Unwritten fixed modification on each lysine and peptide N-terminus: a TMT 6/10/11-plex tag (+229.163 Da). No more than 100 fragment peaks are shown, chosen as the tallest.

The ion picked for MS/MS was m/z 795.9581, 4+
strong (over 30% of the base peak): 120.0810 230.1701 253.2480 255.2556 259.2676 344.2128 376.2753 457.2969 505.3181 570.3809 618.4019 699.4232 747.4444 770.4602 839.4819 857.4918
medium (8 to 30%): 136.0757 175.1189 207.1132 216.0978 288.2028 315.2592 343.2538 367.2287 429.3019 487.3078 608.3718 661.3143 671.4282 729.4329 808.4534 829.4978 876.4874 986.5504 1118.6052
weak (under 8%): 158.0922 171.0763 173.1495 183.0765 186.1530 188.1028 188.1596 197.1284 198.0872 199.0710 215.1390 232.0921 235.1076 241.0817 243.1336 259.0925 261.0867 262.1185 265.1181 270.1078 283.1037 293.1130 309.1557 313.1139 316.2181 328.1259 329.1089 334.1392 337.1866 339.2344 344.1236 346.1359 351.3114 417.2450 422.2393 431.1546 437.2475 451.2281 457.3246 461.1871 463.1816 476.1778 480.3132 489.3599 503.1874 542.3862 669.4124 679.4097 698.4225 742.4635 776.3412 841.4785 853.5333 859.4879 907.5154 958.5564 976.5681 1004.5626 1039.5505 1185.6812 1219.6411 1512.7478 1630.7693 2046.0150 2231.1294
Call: HIQAEVPPLRPPVQLGEITEEELK - 0.99
Calculated mass: 3179.7960 Da; Backbone bonds with an ion: 11 of 23; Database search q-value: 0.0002
Fragment assignments: intact tag (230.1701); a1 (339.2344); b1 (367.2287); y1 (376.2753); internal-PPVQ (422.2393); b2 (480.3132); y2 (489.3599); b3 (608.3718); y3 (618.4019); b4 (679.4097); y4-H2O (729.4329); y4 (747.4444); b5 (808.4534); y5 (876.4874); b6 (907.5154)

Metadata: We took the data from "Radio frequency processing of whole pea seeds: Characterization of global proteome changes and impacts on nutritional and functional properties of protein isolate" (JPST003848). Sample from Lathyrus oleraceus subsp. oleraceus. Experimental condition: material: seed protein isolate. Proteolytic enzyme: trypsin. Recorded on Q Exactive.